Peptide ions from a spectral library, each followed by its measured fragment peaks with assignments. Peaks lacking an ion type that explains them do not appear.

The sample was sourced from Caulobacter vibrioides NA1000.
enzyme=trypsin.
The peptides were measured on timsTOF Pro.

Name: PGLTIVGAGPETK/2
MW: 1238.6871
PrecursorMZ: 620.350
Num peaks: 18
248.160 7 y2
268.164 5 b3
351.200 5 b4-H2O
369.210 8 b4
464.282 14 b5-H2O
474.258 5 y4
531.277 34 y5
563.348 16 b6-H2O
581.361 19 b6
602.317 15 y6
611.347 14 parent-H2O++
611.826 9 parent-NH3++
659.334 100 y7
709.426 6 b8
758.409 48 y8
871.489 98 y9
954.516 8 y10-H2O
972.529 47 y10
Posterior probability: 99%

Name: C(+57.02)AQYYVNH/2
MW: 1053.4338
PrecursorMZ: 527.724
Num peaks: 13
232.075 12 b2
360.133 78 b3
369.188 26 y3
377.185 6 int(YVN)
518.718 18 parent-H2O++
523.197 15 b4
532.253 82 y4
540.242 8 int(YYVN)
554.263 10 int(QYYV)
695.313 100 y5
823.373 73 y6
894.406 27 y7
1054.442 32 parent
Posterior probability: 99%

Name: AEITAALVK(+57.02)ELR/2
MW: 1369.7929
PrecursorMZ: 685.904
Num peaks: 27
244.128 4 int(TAA)
271.178 3 y2-NH3
288.207 3 y2
314.173 5 b3
357.211 7 int(ITAA)
407.758 4 y6++
415.217 15 b4
417.243 7 y3
428.250 3 int(K(+57.02)EL)
458.263 3 a5
468.244 20 b5-H2O
478.800 3 y8++
486.259 13 b5
529.318 20 y9++
557.299 11 b6
585.863 18 y10++
602.355 26 y4
652.372 3 b7-H2O
701.433 39 y5
769.431 7 b8
814.517 44 y6
885.549 10 y7
956.593 32 y8
1039.620 2 y9-H2O
1057.630 25 y9
1170.714 18 y10
1370.799 100 parent
Posterior probability: 90%

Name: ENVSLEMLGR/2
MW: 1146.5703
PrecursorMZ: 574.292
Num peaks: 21
226.082 8 b2-H2O
232.137 4 y2
244.091 7 b2
312.153 2 int(SLE-H2O)
325.150 8 b3-H2O
330.168 3 int(SLE)
343.159 10 b3
345.224 7 y3
412.183 23 b4-H2O
459.236 4 y4-NH3
476.264 27 y4
525.259 9 b5-H2O
565.286 2 parent-H2O++
587.289 4 y5-H2O
605.308 72 y5
654.300 9 b6-H2O
718.391 58 y6
785.358 2 b7-H2O
787.413 7 y7-H2O
805.423 100 y7
904.489 33 y8
Posterior probability: 99%

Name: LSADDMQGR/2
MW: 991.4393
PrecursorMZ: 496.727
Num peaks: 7
343.175 11 y3-NH3
360.199 23 y3
491.242 18 y4
606.264 55 y5
721.298 58 y6
792.327 90 y7
879.365 100 y8
Posterior probability: 99%